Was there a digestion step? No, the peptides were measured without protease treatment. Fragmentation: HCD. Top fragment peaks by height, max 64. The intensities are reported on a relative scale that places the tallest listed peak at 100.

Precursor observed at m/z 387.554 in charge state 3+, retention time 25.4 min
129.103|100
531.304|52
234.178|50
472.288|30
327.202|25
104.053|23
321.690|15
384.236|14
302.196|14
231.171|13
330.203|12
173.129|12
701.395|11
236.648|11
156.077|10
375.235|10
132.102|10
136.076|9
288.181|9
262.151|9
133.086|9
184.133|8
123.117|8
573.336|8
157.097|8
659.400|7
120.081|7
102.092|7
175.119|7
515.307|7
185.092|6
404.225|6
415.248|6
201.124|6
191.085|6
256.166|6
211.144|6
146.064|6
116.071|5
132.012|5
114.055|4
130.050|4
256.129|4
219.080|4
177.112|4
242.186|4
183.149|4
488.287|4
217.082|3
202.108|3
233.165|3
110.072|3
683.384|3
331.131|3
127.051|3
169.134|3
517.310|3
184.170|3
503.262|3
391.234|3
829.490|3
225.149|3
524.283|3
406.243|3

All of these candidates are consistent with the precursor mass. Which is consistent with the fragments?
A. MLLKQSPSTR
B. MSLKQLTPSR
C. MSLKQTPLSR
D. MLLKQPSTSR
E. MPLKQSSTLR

The peptide is MSLKQTPLSR (C).

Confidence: 0.99
What each peak is: 175.119 -> y1+ +R | 262.151 -> y2+ +S | 375.235 -> y3+ +L | 472.288 -> y4+ +P | 236.648 -> y4++ | 573.336 -> y5+ +T | 701.395 -> y6+ +Q | 829.490 -> y7+ +K | 415.248 -> y7++ | 515.307 -> y9++ +SL | 219.080 -> b2+ +MS | 683.384 -> y6-H2O+ | 406.243 -> y7-H2O++ | 191.085 -> a2+ | 104.053 -> Imm-M